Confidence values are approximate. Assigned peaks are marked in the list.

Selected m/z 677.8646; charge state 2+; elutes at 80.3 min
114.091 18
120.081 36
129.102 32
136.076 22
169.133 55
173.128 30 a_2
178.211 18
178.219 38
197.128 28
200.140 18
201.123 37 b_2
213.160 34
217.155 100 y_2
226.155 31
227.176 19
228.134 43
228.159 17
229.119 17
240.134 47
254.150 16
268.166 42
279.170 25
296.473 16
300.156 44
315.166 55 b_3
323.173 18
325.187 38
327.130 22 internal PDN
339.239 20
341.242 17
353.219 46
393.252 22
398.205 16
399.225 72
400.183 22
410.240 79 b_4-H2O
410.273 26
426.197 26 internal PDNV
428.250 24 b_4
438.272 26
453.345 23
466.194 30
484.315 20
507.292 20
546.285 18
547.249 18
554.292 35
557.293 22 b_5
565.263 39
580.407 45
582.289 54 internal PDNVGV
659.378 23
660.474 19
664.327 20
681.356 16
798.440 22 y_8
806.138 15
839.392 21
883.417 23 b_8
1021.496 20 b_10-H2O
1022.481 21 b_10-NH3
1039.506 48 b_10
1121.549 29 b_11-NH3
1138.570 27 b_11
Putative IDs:
* SLNLEPDNVGVVV: almost certain
PTMs: none | Molecular formula: C59H99N15O21 | Calculated monoisotopic mass: 1353.7140 Da | Error: +0.5 ppm | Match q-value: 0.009 | Species: Homo sapiens | Observed mass: 1353.715 Da | Order not shown by the fragments: S1-L2, P6-N8, V9-G10

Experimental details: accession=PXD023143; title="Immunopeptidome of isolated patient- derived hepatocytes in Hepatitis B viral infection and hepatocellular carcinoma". The sample was obtained from Homo sapiens. Conditions of this sample: extract: HLA-I bound peptides (immunoprecipitation). The spectra come from peptides that were not subjected to protease digestion. Recorded with HCD fragmentation (instrument: Orbitrap Fusion Lumos).